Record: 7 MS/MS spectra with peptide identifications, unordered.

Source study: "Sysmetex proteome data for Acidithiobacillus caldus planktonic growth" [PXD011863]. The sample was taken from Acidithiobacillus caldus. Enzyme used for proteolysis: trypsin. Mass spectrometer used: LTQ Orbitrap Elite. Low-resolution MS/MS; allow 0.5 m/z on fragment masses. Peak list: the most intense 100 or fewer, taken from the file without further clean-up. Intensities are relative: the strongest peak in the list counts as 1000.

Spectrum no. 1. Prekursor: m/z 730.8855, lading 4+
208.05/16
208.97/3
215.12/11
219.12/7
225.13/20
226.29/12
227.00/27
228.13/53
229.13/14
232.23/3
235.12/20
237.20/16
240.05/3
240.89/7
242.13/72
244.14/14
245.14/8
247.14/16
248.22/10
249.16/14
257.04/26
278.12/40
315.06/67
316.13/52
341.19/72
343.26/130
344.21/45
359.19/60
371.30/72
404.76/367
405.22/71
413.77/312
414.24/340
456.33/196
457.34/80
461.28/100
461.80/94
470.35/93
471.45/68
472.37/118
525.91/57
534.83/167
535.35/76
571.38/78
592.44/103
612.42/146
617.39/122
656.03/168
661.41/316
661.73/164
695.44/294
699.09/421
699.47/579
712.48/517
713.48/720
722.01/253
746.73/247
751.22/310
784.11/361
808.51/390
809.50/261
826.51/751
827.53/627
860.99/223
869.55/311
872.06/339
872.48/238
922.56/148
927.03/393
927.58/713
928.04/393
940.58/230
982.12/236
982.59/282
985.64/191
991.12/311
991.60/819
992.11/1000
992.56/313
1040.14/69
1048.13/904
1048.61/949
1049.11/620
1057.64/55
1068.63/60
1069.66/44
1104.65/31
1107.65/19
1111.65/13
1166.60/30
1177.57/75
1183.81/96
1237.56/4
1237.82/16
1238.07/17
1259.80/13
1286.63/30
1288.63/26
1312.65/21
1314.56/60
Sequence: DLRPMITLQDEQGQDLKLPGTDLPAR, 99%
Assignments: 228.13 y2-18, 343.26 y3, 413.77 y8(2+), 456.33 y4, 457.34 y4 iso1, 470.35 y9(2+), 571.38 y5, 592.44 b10(2+), 661.73 b17(3+), 699.09 y19(3+) or b18(3+), 712.48 y13(2+), 784.11 b21(3+), 826.51 y8, 869.55 y16(2+), 922.56 b8-18 or y9-17, 927.03 y17(2+), 940.58 b8, 982.12 y18-18(2+), 991.12 y18(2+), 1068.63 b9, 1069.66 b9 iso1, 1183.81 b10, 1312.65 b11

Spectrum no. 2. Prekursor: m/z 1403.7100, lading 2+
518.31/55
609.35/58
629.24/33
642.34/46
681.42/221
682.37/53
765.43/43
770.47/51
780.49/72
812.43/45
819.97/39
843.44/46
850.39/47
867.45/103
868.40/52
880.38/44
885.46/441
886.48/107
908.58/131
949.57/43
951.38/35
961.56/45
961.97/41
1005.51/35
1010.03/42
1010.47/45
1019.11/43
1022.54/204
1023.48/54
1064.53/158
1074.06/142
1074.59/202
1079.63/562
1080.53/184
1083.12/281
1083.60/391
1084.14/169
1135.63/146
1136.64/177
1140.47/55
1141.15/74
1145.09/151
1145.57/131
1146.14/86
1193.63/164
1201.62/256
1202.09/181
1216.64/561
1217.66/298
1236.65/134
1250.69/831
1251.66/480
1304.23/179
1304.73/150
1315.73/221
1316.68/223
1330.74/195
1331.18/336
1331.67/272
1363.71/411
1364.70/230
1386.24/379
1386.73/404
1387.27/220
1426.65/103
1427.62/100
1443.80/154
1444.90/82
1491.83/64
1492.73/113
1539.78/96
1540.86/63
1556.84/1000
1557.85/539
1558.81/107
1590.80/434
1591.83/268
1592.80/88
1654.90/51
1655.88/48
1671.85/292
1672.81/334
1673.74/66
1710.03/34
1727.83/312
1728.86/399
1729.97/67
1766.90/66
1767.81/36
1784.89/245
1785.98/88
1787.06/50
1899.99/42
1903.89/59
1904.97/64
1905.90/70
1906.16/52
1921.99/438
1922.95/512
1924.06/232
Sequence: AEVAGVDKDHLDIQVHGNQVYISGNK, 99%
Assignments: 518.31 y5, 642.34 b7, 681.42 y6, 682.37 y6 iso1, 770.47 b8, 780.49 y7, 867.45 b9-18, 885.46 b9, 886.48 b9 iso1, 908.58 y8, 961.56 y17(2+), 1010.03 y18-18(2+), 1019.11 y18(2+), 1022.54 y9 or b10, 1074.06 y19-18(2+), 1079.63 y10, 1080.53 y10 iso1, 1083.12 y19(2+), 1135.63 b11, 1145.09 b21(2+), 1201.62 b22(2+), 1216.64 y11, 1217.66 y11 iso1, 1250.69 b12, 1251.66 b12 iso1, 1315.73 y12, 1316.68 y12 iso1, 1330.74 b25(2+), 1363.71 b13, 1364.70 b13 iso1, 1426.65 y13-17, 1427.62 y13-17 iso1, 1443.80 y13, 1444.90 y13 iso1, 1491.83 b14, 1539.78 y14-17, 1540.86 y14-17 iso1, 1556.84 y14, 1557.85 y14 iso1, 1590.80 b15, 1591.83 b15 iso1, 1654.90 y15-17, 1655.88 y15-17 iso1, 1671.85 y15, 1672.81 y15 iso1, 1727.83 b16, 1728.86 b16 iso1, 1784.89 y16 or b17, 1903.89 y17-18, 1921.99 y17, 1922.95 y17 iso1

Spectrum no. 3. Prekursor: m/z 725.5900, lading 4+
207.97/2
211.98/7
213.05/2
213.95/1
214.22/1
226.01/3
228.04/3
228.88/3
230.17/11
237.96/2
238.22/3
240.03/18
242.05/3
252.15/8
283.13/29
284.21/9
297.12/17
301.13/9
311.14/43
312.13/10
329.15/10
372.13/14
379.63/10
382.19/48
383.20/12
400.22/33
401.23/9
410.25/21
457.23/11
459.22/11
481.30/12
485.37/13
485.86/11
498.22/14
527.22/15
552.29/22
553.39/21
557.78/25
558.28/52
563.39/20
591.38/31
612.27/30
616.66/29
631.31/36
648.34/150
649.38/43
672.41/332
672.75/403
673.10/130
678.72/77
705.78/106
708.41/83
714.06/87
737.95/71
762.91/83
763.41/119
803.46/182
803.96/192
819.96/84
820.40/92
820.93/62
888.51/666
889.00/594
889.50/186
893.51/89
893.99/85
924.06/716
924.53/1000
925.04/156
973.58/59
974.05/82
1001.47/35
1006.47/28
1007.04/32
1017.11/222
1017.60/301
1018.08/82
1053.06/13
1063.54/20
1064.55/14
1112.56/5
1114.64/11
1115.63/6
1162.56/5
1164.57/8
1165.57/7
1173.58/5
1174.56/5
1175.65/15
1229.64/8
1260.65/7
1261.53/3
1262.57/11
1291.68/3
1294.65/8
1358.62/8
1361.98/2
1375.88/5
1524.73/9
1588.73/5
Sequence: NVMEQVADNLFNPDPYYIQGGDMIR, 90%
Assignments: 557.78 b10(2+), 591.38 y5, 648.34 y6, 649.38 y6 iso1, 705.78 y12-18(2+) or y12-17(2+), 714.06 y12(2+), 762.91 y13(2+), 819.96 y14(2+), 893.51 y15(2+), 924.53 b16(2+), 973.58 a9, 1001.47 b9, 1007.04 y17(2+)

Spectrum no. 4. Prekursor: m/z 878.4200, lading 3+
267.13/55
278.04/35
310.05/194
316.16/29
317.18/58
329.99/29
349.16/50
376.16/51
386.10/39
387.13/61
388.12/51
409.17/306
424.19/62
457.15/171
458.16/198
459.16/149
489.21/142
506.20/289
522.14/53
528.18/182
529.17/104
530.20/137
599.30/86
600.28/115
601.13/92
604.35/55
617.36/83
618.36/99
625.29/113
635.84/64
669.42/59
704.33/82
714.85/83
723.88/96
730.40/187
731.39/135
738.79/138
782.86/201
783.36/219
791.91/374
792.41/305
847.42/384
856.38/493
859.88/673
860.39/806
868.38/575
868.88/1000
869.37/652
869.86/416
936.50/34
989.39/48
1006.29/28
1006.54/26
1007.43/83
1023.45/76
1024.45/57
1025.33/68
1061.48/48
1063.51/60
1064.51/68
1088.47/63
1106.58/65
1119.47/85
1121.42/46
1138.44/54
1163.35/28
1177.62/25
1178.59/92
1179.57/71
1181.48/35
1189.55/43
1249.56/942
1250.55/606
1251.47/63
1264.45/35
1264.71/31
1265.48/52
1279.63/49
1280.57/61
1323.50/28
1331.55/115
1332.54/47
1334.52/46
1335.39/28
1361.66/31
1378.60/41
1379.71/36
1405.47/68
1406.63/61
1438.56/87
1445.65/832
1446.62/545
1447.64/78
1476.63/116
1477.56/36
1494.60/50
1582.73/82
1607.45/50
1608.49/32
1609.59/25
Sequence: RVYSTSSSAGSGGGSPAVGSVC(cam)YARGR, 90%
Assignments: 489.21 b4-17, 506.20 b4, 599.30 b13(2+), 604.35 y5-18, 618.36 y20(3+), 868.38 b8, 1006.54 b22(2+), 1007.43 y9-18, 1025.33 y9, 1064.51 y23(2+), 1106.58 y10-18, 1177.62 y11-18, 1178.59 y11-17, 1189.55 y25(2+), 1361.66 y13-18, 1438.56 b16, 1476.63 y15-17, 1477.56 y15-17 iso1

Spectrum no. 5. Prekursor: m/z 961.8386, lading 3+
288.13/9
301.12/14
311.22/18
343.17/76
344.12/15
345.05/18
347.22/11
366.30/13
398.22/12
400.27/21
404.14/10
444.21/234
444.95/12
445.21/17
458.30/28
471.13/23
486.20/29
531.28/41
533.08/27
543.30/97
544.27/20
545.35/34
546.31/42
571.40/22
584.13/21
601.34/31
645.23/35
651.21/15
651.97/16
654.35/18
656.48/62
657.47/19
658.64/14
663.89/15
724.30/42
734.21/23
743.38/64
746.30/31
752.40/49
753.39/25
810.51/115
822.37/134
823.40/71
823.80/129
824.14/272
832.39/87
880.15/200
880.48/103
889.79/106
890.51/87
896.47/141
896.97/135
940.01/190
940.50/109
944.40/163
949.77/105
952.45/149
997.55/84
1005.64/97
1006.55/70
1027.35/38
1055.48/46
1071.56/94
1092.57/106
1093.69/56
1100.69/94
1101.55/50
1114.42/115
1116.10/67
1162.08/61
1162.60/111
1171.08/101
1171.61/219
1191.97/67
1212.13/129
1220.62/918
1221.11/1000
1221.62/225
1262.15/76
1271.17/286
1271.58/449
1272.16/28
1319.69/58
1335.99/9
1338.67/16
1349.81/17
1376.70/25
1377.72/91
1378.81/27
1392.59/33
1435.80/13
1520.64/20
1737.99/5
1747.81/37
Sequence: RFVPAPAAPVSPSASEVGASDFSIVTPAR, 99%
Assignments: 343.17 y3, 444.21 y4, 543.30 y5, 544.27 y5 iso1, 571.40 b5, 656.48 y6, 657.47 y6 iso1, 743.38 y7, 810.51 b8, 832.39 b17(2+), 890.51 y8, 896.97 b19(2+), 997.55 b21(2+), 1005.64 y9, 1092.57 y10, 1114.42 b23(2+), 1162.08 b24-18(2+), 1171.08 b24(2+), 1220.62 y12, 1221.11 b25(2+), 1262.15 b26-18(2+), 1271.58 b26(2+), 1435.80 b15

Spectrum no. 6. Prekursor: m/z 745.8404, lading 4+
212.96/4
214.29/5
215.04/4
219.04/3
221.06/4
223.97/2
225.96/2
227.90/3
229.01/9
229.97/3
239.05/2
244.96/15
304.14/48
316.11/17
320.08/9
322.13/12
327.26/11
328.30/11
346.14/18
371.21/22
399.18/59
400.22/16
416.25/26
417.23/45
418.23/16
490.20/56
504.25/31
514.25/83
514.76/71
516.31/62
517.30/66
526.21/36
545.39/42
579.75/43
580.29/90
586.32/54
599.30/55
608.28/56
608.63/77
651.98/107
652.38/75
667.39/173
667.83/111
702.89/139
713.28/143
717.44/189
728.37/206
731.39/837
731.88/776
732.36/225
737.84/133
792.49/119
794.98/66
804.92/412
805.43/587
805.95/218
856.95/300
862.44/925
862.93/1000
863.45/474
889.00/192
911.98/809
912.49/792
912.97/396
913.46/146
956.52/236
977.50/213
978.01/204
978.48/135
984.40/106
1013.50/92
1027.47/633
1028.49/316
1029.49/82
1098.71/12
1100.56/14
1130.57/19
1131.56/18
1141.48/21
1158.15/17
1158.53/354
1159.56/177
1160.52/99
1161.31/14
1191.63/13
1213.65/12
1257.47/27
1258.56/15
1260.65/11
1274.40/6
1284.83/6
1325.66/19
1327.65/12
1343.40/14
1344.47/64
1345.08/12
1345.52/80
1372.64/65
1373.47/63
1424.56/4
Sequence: APTEAELDEAMVDFGAYYAAHLTDHSR, 99%
Assignments: 371.21 a4, 504.25 y9(2+), 514.25 y4, 599.30 b6, 608.63 y16(3+), 651.98 y17(3+), 667.39 y11(2+), 702.89 y12(2+), 728.37 y6, 731.39 y13(2+), 794.98 y21(3+), 804.92 y14(2+), 862.44 y15(2+), 911.98 y16(2+), 956.52 b9, 977.50 y17(2+), 1027.47 b10, 1028.49 b10 iso1, 1158.53 b11, 1159.56 b11 iso1, 1257.47 b12, 1258.56 b12 iso1, 1372.64 b13, 1373.47 b13 iso1

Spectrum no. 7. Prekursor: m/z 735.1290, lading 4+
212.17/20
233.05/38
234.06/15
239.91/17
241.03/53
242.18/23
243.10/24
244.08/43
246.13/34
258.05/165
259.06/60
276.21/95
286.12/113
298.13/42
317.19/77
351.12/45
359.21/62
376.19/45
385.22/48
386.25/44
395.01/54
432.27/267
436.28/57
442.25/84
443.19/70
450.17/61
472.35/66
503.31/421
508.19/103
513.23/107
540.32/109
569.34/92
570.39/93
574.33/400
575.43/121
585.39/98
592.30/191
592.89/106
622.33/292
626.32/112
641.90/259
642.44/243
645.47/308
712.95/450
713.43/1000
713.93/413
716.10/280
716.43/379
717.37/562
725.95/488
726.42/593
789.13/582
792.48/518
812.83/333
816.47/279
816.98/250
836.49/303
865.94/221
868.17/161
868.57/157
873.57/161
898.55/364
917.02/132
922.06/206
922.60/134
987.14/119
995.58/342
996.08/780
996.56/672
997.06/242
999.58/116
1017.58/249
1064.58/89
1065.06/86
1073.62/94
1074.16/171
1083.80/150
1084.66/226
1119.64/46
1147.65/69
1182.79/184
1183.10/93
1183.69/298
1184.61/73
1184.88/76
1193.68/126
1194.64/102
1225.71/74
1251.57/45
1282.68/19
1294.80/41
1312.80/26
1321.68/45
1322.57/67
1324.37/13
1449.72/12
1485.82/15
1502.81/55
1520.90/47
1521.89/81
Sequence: ELQTLTLAVDDHLAPQSEAIFAAADAAR, 98%
Assignments: 243.10 b2, 246.13 y2, 317.19 y3, 432.27 y4, 472.35 b4, 503.31 y5, 574.33 y6, 575.43 y6 iso1, 585.39 b5, 645.47 y7, 792.48 y8, 873.57 b16(2+), 917.02 b17(2+), 1064.58 b20-18(2+), 1073.62 b20(2+), 1084.66 b10, 1182.79 b22(2+), 1449.72 b13, 1502.81 b14-18, 1520.90 b14